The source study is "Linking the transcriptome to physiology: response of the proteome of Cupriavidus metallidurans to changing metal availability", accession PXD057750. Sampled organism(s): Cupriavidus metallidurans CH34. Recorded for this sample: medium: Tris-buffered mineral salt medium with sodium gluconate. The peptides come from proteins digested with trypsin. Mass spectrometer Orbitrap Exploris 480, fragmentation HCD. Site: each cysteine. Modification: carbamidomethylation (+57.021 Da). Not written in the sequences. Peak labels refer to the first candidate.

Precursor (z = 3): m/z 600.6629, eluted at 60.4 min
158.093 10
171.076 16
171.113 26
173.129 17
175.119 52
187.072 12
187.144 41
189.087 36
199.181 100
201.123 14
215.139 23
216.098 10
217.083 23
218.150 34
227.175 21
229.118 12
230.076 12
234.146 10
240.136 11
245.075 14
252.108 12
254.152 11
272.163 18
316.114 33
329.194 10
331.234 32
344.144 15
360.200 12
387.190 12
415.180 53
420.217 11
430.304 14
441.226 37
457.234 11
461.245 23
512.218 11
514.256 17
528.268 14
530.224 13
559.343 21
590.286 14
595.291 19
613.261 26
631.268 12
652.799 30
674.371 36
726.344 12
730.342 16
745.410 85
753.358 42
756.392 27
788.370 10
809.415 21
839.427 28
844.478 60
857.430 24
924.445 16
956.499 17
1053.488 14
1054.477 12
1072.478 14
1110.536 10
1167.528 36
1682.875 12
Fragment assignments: 218.150: y_2; 331.234: y_3; 430.304: y_4; 559.343: y_5; 674.371: y_6; 745.410: y_7; 844.478: y_8; 227.175: b_2; 756.392: b_7; 857.430: b_8; 956.499: b_9; 201.123: y_2-NH3; 839.427: b_8-H2O; 420.217: b_8-H2O(2+); 199.181: a_2; 316.114: internal-ADE; 344.144: internal-DEV; 415.180: internal-VADE
Top candidate: IIKNDGDTVVADEVIAK
ID confidence: 99%
Mods: none
Molecular formula: C78H134N20O28
Calculated mass: 1798.9676 Da
Precursor mass error: -0.4 ppm
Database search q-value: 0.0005
Protein match: Dihydrolipoyllysine-residue succinyltransferase component of 2-oxoglutarate dehydrogenase complex (sucB, Q1LLP8)
Location: 60-76
Organism: Cupriavidus metallidurans
Observed mass: 1798.967 Da
Cleavage: one end was not made by the enzyme
Residues the ladder does not order: K3-D7, A16-K17